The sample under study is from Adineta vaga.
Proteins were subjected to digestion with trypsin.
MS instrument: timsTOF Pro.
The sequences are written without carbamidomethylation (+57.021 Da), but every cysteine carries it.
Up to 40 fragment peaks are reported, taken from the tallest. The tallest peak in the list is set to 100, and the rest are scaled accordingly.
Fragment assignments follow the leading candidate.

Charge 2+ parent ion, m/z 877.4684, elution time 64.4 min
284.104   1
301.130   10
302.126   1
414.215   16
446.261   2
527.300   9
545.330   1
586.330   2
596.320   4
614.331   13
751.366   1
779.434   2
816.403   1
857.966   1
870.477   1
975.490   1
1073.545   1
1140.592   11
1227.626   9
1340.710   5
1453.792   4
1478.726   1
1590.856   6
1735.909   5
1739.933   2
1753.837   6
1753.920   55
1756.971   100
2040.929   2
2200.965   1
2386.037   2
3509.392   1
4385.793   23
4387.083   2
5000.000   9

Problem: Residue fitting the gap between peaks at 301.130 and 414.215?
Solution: Difference 113.085, in line with leucine or isoleucine (L/I) (residue mass 113.084).

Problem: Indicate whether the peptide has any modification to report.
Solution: None.

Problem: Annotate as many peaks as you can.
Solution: 446.261 -> y4; 545.330 -> y5 +V; 779.434 -> y7 +SF; 1140.592 -> y10 +PYT; 1227.626 -> y11 +S; 1340.710 -> y12 +L; 1453.792 -> y13 +I; 1590.856 -> y14 +H; 301.130 -> b2 +YH; 414.215 -> b3 +I; 527.300 -> b4 +L; 614.331 -> b5 +S; 975.490 -> b8 +PYT; 596.320 -> b5-18; 1753.920 -> p

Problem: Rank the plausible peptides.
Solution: YHILSPYTSFVGIEK
Estimated confidence: confident
Other possibilities: nothing close